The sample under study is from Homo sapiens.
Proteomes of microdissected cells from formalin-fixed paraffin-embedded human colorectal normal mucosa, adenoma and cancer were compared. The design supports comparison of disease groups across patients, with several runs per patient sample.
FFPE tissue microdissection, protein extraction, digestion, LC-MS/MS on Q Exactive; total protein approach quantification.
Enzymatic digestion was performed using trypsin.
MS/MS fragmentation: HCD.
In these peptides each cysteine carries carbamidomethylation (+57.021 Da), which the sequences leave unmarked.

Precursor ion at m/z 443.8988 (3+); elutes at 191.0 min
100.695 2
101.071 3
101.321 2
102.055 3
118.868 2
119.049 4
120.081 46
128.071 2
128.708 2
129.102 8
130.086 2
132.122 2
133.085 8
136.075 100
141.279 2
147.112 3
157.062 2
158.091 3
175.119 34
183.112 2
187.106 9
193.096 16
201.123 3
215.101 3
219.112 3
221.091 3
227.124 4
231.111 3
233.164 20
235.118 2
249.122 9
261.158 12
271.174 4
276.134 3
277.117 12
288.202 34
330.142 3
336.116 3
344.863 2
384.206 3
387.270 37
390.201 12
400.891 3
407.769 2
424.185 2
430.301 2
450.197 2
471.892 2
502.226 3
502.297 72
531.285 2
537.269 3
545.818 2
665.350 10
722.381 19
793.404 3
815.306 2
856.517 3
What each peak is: 175.119 y1 +R; 288.202 y2 +L; 387.270 y3 +V; 502.297 y4 +D; 722.381 y6 +GY; 261.158 b2 +LF; 390.201 b3 +E; 537.269 b4 +F; 158.091 y1-17; 271.174 y2-17; 233.164 a2; 187.106 int(DV-28); 193.096 int(GY-28); 215.101 int(DV); 219.112 int(FA); 221.091 int(GY); 249.122 int(FE-28); 276.134 int(FAG); 277.117 int(FE); 336.116 int(GYD); 424.185 int(FEF); 102.055 immonium E; 120.081 immonium F; 136.075 immonium Y
Sequence: LFEFAGYDVLR
Match confidence: 0.99
Modified residues: none
Chemical formula: C64H92N14O17
Calculated monoisotopic mass: 1328.6765 Da
Precursor error: -1.4 ppm
Explained intensity: 82%
Bond coverage: 8 of 10
Protein match: Arginine--tRNA ligase, cytoplasmic (RARS1, P54136)
Position in protein: 224-234
Observed mass: 1328.675 Da
Order taken from the database: L1-F2, G6-Y7